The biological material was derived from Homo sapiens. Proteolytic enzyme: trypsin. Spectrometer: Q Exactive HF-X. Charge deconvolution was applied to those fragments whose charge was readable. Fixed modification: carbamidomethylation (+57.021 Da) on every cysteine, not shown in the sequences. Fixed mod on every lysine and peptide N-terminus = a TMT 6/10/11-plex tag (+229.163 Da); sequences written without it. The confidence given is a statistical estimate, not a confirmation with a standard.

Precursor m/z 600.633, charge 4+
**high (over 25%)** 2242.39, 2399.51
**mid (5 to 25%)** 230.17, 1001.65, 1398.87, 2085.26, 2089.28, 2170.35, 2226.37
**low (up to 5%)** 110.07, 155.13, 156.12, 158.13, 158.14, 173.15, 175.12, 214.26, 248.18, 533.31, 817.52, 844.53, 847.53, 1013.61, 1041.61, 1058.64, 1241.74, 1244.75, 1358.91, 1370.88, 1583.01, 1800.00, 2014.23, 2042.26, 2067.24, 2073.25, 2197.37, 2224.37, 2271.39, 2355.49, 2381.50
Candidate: KTESHKPGKNK
Confidence in the match: 90%
PTMs: only the fixed ones | Chemical formula: C93[13C]20H192N23[15N]5O27 | Monoisotopic mass: 2398.5034 Da | Explained intensity: 46% | Backbone bonds with an ion: 3 of 10 | Order not shown by the fragments: K1-E3, S4-H5, P7-K11
Peak annotations:
imm(H) 110.07
tag ion 230.17
b3 817.52
y5 1001.65
a5 1013.61
b5 1041.61
y6 1358.91
a6 1370.88
b6 1398.87
y8 1583.01
parent 2399.51